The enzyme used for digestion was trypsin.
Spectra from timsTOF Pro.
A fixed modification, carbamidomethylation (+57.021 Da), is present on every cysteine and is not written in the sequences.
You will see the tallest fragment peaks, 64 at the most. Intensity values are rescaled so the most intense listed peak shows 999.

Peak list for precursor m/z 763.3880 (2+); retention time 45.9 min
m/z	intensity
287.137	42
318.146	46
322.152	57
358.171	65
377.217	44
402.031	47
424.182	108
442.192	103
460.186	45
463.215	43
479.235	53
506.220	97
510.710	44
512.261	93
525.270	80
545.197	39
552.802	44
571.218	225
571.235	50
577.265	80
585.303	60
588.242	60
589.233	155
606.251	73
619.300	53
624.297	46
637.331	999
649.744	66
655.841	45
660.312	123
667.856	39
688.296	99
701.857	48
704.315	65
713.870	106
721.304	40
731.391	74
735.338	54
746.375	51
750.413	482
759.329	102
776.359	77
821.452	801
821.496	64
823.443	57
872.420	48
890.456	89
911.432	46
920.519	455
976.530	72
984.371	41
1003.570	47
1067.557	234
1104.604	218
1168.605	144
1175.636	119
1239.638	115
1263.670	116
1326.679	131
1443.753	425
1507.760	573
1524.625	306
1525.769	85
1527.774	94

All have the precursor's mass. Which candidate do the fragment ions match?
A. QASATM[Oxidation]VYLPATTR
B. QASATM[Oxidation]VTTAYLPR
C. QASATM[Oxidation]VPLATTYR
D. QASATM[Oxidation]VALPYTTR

The answer is D, QASATM[Oxidation]VALPYTTR.

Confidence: confident, 99%
Interpreted peaks: 287.137: b3 | 318.146: M[Oxidation]VA internal | 358.171: b4 | 377.217: y3 | 442.192: b5-NH3 | 463.215: PYTT internal | 525.270: y9-H2O++ | 588.242: b6-H2O | 589.233: b6-NH3 | 606.251: b6 | 637.331: y5 | 688.296: b7-NH3 | 731.391: prec-CH4SO++ | 750.413: y6 | 759.329: b8-NH3 | 776.359: b8 | 821.452: y7 | 872.420: b9-NH3 | 920.519: y8 | 1067.557: y9 | 1104.604: y10-CH4SO | 1168.605: y10 | 1175.636: y11-CH4SO | 1239.638: y11 | 1326.679: y12 | 1525.769: prec